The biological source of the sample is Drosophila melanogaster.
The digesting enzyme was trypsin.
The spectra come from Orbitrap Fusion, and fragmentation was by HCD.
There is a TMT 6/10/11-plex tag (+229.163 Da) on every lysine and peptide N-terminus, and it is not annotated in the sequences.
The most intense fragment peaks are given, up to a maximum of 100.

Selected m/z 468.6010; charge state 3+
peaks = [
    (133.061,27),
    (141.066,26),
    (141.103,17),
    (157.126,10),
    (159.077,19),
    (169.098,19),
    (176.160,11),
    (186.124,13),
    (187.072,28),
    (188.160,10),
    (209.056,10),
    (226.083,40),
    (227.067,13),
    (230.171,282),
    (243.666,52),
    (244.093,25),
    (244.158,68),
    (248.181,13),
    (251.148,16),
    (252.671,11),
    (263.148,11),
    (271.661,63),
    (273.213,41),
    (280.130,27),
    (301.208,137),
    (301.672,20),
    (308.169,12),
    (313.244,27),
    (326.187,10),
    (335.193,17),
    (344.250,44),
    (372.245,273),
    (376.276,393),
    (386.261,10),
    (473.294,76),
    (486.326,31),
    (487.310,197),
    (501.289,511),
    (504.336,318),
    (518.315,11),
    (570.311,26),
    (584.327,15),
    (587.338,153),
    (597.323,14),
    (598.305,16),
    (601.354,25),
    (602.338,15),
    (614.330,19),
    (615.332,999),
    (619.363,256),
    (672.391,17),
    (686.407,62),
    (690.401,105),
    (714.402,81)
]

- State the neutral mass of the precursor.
  1402.781 Da; that is (m/z − 1.00728) times 3.

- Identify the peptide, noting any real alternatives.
  AAENVADQK (99%)

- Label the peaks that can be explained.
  {"int. AD-CO": 159.077, "int. AD": 187.072, "int. EN-H2O": 226.083, "cleaved tag": 230.171, "int. EN": 244.093, "y2-NH3^2": 244.158, "y2^2": 252.671, "a1": 273.213, "b1": 301.208, "y3-NH3^2": 301.672, "a2": 344.250, "b2": 372.245, "y1": 376.276, "a3": 473.294, "y2-H2O": 486.326, "y2-NH3": 487.310, "b3": 501.289, "y2": 504.336, "a4": 587.338, "b4-H2O": 597.323, "b4-NH3": 598.305, "y3-H2O": 601.354, "y3-NH3": 602.338, "b4": 615.332, "y3": 619.363, "y4-H2O": 672.391, "a5": 686.407, "y4": 690.401, "b5": 714.402}

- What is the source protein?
  RH51979p (CG1648, Q8IGD2), residues 165 to 173 (not unique: other genes encoding it, 2).